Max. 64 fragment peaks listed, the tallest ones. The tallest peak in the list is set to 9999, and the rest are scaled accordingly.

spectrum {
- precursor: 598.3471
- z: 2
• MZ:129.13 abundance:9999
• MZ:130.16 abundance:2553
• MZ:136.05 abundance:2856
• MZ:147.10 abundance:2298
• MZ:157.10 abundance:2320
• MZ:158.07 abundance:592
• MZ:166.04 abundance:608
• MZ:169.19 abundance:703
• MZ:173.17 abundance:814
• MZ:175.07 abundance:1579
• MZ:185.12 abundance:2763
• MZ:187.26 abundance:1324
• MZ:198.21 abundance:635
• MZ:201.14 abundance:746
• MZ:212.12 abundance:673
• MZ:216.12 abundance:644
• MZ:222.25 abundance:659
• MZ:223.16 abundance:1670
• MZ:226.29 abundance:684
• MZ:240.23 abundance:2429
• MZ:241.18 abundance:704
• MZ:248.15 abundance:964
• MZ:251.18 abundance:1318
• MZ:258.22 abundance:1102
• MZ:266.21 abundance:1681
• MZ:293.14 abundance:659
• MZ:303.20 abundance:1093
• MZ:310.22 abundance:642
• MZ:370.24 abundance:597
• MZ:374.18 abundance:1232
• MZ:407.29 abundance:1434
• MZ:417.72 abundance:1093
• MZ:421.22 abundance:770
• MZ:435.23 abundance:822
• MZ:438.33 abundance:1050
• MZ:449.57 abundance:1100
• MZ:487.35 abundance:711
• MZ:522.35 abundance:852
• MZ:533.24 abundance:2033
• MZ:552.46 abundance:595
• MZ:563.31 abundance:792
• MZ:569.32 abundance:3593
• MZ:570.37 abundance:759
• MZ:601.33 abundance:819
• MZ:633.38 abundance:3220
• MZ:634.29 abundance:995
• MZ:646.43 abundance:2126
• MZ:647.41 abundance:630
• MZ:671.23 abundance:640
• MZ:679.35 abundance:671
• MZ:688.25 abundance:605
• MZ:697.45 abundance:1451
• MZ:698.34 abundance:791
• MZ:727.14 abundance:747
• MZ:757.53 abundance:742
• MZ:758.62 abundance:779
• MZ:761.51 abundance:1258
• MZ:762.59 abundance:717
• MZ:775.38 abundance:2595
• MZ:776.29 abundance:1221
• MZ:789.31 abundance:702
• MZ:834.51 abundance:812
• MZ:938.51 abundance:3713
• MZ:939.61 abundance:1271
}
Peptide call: ALLHKPEM[Oxidation]IK, probability 99%
Monoisotopic mass: 1194.6795 Da
Error: +0.2 ppm
Matched intensity: 29%
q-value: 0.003
Source protein: Centrosomal protein of 192 kDa (CEP192, Q8TEP8)
Position in protein: 1999-2008
Ions assigned: 129.13 is y_1-H2O+, 147.10 is y_1+, 157.10 is a_2+, 185.12 is b_2+, 407.29 is y_3+, 435.23 is b_4+, 633.38 is y_5+, 634.29 is y_5+ iso1, 761.51 is y_6+, 762.59 is y_6+ iso1

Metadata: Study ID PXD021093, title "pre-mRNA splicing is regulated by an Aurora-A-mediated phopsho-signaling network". In terms of species, the sample is from Homo sapiens. Paclitaxel-arrested U2OS cell extracts; anti-GFP Dynabeads Protein G immunoprecipitation; on-bead Trypsin/Lys-C digestion; C18 tip cleanup; LC-MS/MS on Orbitrap Fusion with HCD fragmentation and ion-trap MS/MS. Sample details: strain: U2OS; material: whole cell extract; treatment: paclitaxel (mitotic arrest); dose: 1 µg/ml; time: 18 h; extract: anti-GFP affinity purification, on-bead digest. Proteins were proteolysed with trypsin. The instrument in this experiment was Orbitrap Fusion. Fragment tolerance: 0.5 m/z.